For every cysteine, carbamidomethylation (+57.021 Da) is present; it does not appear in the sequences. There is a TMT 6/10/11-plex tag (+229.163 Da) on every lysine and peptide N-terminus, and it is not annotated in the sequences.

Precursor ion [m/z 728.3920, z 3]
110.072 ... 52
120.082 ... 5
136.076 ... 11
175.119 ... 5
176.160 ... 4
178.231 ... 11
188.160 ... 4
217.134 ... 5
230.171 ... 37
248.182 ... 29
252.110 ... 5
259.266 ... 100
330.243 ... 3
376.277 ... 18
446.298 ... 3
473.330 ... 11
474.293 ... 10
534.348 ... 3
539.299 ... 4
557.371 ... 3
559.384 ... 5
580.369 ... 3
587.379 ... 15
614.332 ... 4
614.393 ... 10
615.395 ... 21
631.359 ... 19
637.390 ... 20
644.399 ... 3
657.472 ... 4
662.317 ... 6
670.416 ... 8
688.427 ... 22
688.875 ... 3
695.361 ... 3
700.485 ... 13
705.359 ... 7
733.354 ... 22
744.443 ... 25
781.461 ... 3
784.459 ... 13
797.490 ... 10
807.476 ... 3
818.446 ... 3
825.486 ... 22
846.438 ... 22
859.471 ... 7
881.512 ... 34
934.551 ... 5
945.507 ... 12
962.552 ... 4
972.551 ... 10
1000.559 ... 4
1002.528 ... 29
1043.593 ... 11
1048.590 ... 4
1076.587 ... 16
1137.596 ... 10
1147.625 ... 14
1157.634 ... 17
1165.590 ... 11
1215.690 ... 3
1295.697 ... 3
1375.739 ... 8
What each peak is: 110.072 -> immonium H, 230.171 -> whole tag, 881.512 -> y6, 1002.528 -> b8, 733.354 -> b5, 846.438 -> b6, 637.390 -> y4, 376.277 -> y1, 784.459 -> y5, 945.507 -> b7, 136.076 -> immonium Y, 1165.590 -> b9, 1137.596 -> a9, 705.359 -> a5, 662.317 -> b4, 120.082 -> immonium F, 818.446 -> a6, 580.369 -> y3
Plausible peptides:
- NCTGAIVGYHPFGGFK (0.90)
Explained intensity: 39%
Taxon: Bacillus subtilis
Observed mass: 2182.154 Da
Residues the ladder does not order: N1-G4, G14-F15

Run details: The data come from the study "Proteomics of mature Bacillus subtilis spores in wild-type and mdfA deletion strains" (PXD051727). The sample was sourced from Bacillus subtilis PY79. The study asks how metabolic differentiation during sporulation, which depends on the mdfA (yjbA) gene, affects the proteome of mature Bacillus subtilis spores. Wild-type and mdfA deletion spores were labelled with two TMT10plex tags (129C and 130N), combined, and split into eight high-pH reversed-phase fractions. The sample: strain: PY79; material: mature spores; extract: high pH reversed-phase peptide fraction; fraction: 7. Protease for the digest: trypsin. Instrument: Orbitrap Fusion.